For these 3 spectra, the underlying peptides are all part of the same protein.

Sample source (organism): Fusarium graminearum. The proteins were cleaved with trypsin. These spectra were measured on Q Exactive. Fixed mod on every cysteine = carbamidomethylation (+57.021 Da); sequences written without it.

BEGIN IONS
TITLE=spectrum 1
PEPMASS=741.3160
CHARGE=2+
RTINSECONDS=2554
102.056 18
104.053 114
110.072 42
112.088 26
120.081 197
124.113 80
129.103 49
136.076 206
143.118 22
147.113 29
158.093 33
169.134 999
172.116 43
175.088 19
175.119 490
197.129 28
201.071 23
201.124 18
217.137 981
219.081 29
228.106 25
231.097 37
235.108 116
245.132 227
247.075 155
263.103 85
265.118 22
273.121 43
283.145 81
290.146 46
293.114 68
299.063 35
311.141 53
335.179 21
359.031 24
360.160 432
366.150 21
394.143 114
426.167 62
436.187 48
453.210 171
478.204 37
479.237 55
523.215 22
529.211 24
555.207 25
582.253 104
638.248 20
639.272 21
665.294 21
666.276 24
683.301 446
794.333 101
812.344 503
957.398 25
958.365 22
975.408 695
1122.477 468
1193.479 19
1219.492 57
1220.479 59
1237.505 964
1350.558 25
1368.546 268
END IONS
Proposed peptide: IMDFYETEYDR [0.99]
Fragment matches:
102.056,imm E
104.053,imm M
112.088,imm R-NH3
120.081,imm F
136.076,imm Y
158.093,y1-NH3+
175.119,y1+
217.137,a2+
219.081,int MD-CO
231.097,int ET
235.108,int DF-CO
245.132,b2+
247.075,int MD
263.103,int DF
265.118,int YE-CO
273.121,y2-NH3+
283.145,int FY-CO
290.146,y2+
293.114,int YE
311.141,int FY
360.160,b3+
394.143,int MDF
426.167,int DFY
436.187,y3-NH3+
453.210,y3+
555.207,int DFYE
582.253,y4+
665.294,y5-H2O+
666.276,y5-NH3+
683.301,y5+
794.333,y6-H2O+
812.344,y6+
957.398,y7-H2O+
975.408,y7+
1122.477,y8+
1219.492,y9-H2O+
1220.479,y9-NH3+
1237.505,y9+
1368.546,y10+

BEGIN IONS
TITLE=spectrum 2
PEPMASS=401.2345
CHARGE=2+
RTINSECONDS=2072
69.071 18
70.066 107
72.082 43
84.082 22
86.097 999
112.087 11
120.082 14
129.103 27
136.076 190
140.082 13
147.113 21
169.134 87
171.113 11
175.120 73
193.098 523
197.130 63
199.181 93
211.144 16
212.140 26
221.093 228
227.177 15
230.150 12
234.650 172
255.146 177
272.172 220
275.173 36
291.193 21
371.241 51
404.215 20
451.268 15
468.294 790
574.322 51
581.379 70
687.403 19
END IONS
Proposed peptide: GYLPVPR [0.99]
Fragment matches:
70.066,imm P
72.082,imm V
86.097,imm L/I
112.087,imm R-NH3
136.076,imm Y
169.134,int PV-CO
175.120,y1+
193.098,a2+
197.130,int PV
211.144,int LP
221.093,b2+
234.650,y4++
255.146,y2-NH3+
272.172,y2+
291.193,y5++
371.241,y3+
451.268,y4-NH3+
468.294,y4+
581.379,y5+
Apparently also in the isolation window: ILGLEGAK/2 at m/z 400.75, with y1+ 147.113, b2+ 227.177, y3+ 275.173, y4+ 404.215, y6+ 574.322, y7+ 687.403

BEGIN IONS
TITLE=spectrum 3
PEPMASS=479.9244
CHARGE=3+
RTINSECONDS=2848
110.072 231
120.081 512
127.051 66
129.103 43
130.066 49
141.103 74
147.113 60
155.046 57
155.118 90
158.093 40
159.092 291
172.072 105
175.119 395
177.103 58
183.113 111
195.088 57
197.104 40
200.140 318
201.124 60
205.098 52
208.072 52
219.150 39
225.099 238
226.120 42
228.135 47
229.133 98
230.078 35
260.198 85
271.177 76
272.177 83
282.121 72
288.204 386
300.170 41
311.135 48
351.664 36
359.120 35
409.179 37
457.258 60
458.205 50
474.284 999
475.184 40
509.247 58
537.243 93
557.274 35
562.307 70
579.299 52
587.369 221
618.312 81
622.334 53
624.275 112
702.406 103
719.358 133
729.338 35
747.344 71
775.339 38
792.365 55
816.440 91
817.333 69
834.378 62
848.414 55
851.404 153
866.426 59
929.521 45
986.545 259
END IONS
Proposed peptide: NLSHGLNDLWLR [0.99]
Fragment matches:
110.072,imm H
158.093,y1-NH3+
159.092,imm W
175.119,y1+
183.113,int LS-H2O
195.088,int HG
197.104,int SH-CO
200.140,a2+
201.124,int LS
225.099,int SH
228.135,b2+
229.133,y3-NH3++
230.078,int ND
271.177,y2-NH3+
272.177,int LW-CO
282.121,int SHG
288.204,y2+
300.170,int LW
457.258,y3-NH3+
474.284,y3+
509.247,b5+
562.307,y9++
587.369,y4+
622.334,b6+
816.440,y6+
834.378,b8-NH3+
851.404,b8+
929.521,y7+
986.545,y8+

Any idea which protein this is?
Uncharacterized protein (FUG_LOCUS580666, A0A2H3GAS5, Gibberella zeae).

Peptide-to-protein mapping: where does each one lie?
GYLPVPR (60-66), NLSHGLNDLWLR (114-125), IMDFYETEYDR (274-284).

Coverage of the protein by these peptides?
30 of 302 residues (10%).